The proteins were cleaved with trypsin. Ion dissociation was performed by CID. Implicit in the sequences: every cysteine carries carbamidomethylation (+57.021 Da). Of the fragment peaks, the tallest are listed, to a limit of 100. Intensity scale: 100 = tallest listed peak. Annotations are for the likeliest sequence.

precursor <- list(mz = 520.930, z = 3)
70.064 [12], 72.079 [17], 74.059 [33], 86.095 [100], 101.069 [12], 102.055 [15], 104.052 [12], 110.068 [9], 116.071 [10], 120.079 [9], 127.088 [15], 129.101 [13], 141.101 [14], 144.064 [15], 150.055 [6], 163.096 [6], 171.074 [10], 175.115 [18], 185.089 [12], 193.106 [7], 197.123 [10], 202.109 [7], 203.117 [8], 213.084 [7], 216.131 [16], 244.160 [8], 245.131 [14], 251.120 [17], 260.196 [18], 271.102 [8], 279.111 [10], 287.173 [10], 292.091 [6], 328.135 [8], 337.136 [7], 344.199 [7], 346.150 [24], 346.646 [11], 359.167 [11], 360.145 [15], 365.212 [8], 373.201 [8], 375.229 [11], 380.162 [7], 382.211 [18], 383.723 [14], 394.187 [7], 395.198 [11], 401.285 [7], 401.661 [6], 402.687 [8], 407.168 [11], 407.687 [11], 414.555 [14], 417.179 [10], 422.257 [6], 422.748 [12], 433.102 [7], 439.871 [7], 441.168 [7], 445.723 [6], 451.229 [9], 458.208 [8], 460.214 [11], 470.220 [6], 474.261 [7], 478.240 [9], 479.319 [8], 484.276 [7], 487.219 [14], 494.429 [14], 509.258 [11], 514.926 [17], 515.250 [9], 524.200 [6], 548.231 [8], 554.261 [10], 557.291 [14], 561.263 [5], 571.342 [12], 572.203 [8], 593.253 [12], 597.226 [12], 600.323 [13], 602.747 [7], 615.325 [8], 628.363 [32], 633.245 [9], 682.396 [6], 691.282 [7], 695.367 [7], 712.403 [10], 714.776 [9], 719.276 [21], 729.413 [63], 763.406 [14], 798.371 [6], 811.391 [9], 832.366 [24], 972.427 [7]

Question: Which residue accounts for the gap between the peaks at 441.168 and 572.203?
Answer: Observed difference: 131.035. Matching residue: methionine (M). Residue mass: 131.040.

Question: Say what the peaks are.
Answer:
- y2, 260.196
- y5, 571.342
- y6, 628.363
- y7, 729.413
- y7^2, 365.212
- b4, 441.168
- b5, 572.203
- b6, 719.276
- b6^2, 360.145
- b7, 832.366
- y1-18, 129.101
- b7-18^2, 407.687
- b8-18^2, 458.208
- b9-18, 972.427
- a6, 691.282
- p-18^3, 514.926
- p-17^3, 515.250
- Imm-P, 70.064
- Imm-V, 72.079
- Imm-T, 74.059
- Imm-L/I, 86.095
- Imm-M, 104.052
- Imm-F, 120.079

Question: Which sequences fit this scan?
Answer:
- DTSHMFITGPDVIK [0.99]

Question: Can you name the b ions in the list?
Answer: b4, b5, b6 and b7.

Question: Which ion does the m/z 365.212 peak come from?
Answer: Ion: y7^2. m/z: 365.212. Corresponds to the last 7 residues (TGPDVIK), charge 2+.

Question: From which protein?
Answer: Propionyl-CoA carboxylase, carboxyltransferase subunit (pccB, I3R7F1), residues 188 to 201 (other genes whose proteins hold it: 1).